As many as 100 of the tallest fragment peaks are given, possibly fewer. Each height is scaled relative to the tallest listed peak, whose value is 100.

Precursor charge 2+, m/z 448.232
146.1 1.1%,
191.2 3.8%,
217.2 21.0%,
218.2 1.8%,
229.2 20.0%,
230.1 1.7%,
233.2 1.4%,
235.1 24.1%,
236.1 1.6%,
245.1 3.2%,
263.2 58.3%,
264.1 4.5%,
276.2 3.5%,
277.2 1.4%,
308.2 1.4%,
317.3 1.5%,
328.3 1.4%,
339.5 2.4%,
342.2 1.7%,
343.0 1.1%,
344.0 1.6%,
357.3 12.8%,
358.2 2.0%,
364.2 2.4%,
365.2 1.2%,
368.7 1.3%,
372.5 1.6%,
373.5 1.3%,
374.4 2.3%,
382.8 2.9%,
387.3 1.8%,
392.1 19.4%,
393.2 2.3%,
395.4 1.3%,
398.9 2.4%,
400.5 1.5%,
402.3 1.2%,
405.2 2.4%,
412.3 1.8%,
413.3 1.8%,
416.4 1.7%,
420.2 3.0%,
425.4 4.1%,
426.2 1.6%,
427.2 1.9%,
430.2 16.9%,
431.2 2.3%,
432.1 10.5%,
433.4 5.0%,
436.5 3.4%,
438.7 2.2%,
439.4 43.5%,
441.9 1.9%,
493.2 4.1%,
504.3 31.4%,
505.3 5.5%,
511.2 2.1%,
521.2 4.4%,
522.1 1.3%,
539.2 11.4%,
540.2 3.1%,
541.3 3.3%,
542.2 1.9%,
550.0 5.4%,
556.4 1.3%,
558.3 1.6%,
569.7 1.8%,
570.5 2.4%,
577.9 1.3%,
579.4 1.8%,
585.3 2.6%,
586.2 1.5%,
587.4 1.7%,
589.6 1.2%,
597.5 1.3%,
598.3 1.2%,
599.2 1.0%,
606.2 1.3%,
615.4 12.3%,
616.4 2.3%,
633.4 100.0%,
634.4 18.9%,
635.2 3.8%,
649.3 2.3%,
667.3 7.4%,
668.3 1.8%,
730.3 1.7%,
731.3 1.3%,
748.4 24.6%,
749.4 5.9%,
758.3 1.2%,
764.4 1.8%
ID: FDEFKPL
Assignment confidence: 99%
Next best: none
Modifications: none
Chemical formula: C44H62N8O12
Calculated mass: 894.4487 Da
Matched intensity: 70%
Bond coverage: 5 of 6
Protein match: Albumin (ALB, P02768)
Position in protein: 398-404
Protein's organism: Homo sapiens
Measured neutral mass: 894.449 Da
Fragment ions:
y2 +PL 229.2
y3 +K 357.3
y4 +F 504.3
y5 +E 633.4
y6 +D 748.4
b2 +FD 263.2
b3 +E 392.1
b4 +F 539.2
b5 +K 667.3
y5-H2O 615.4
b2-H2O 245.1
b4-H2O 521.2
b5-H2O 649.3
a2 235.1
a3 364.2
a4 511.2
precursor-H2O(2+) 439.4
y3 M+1 358.2
b3 M+1 393.2
y4 M+1 505.3
b4-H2O M+1 522.1
b4 M+1 540.2
y5 M+1 634.4
b5 M+1 668.3
y6 M+1 749.4

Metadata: The sample analysed here came from Homo sapiens. Conditions of this sample: method: Orbitrap Fusion Lumos, chymotrypsin digest, CID. Peptides were produced with chymotrypsin as the protease. The fragments were produced by CID. The fragment scans are low resolution (about ±0.5 m/z).